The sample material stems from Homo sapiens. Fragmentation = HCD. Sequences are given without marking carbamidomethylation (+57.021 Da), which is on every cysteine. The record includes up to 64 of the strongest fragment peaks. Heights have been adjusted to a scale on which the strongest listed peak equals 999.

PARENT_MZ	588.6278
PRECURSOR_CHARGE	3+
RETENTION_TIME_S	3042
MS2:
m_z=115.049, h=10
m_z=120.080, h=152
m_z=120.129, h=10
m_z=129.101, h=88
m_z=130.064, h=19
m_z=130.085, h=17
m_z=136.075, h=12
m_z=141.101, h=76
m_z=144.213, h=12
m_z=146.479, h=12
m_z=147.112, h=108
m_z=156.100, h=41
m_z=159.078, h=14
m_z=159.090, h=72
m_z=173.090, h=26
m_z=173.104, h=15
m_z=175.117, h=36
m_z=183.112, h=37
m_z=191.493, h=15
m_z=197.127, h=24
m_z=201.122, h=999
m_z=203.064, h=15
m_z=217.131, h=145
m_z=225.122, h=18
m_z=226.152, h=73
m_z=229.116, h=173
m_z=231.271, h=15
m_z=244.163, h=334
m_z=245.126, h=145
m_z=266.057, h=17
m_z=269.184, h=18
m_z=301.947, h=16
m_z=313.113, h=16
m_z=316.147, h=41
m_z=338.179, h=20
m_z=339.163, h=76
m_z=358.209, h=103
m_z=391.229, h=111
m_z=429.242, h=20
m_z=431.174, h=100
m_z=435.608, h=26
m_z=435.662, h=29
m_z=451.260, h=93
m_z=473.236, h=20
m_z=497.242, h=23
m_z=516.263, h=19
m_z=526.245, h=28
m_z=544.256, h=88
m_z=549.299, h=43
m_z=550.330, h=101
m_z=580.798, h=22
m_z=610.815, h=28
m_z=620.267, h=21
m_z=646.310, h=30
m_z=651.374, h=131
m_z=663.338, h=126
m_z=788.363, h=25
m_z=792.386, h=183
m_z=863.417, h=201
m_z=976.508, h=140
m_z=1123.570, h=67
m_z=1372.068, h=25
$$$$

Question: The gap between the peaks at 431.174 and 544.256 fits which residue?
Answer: Observed 113.082, residue mass 113.084, matched to leucine or isoleucine (L/I).

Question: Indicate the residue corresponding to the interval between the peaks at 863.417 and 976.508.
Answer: The gap is 113.091, which matches leucine or isoleucine (L/I), residue mass 113.084.

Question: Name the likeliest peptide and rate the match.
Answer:
- N[+0.9840]ISDLPFLAENSAFPK, probability 0.99

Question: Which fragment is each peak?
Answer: 147.112 y1; 244.163 y2; 391.229 y3; 549.299 y5; 663.338 y6; 792.386 y7; 863.417 y8; 976.508 y9; 1123.570 y10; 610.815 y11++; 229.116 b2; 316.147 b3; 431.174 b4; 544.256 b5; 129.101 y1-H2O; 130.085 y1-NH3; 226.152 y2-H2O; 646.310 y6-NH3; 526.245 b5-H2O; 201.122 a2; 516.263 a5; 203.064 int. SD; 217.131 int. PF-CO; 245.126 int. PF; 358.209 int. LPF; 473.236 int. DLPF; 120.080 imm(F)